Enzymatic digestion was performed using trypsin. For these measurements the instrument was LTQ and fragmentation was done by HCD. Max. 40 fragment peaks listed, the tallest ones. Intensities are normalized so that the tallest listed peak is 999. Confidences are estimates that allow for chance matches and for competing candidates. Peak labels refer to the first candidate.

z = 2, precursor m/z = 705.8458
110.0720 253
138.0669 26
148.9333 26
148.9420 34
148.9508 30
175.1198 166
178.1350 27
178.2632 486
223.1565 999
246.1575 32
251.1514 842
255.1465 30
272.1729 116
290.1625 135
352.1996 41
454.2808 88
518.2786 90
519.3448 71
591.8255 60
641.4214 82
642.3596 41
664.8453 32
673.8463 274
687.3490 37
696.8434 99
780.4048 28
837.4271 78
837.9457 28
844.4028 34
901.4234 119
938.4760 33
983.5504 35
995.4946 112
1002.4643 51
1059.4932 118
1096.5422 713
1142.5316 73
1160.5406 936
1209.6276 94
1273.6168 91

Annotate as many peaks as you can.
175.12 y1, 272.17 y2, 518.28 y4, 844.40 y7, 901.42 y8, 1002.46 y9, 1059.49 y10, 1160.54 y11, 1273.62 y12, 251.15 b2, 352.20 b3, 255.15 y2-NH3, 454.28 y4-CH4SO, 780.40 y7-CH4SO, 837.43 y8-CH4SO, 938.48 y9-CH4SO, 995.49 y10-CH4SO, 1096.54 y11-CH4SO, 1142.53 y11-H2O, 1209.63 y12-CH4SO, 223.16 a2, 673.85 p-CH4SO 2+, 696.84 p-H2O 2+, 110.07 immonium H

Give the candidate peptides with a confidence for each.
* HITGTGPNDM[Oxidation]VPR [almost certain]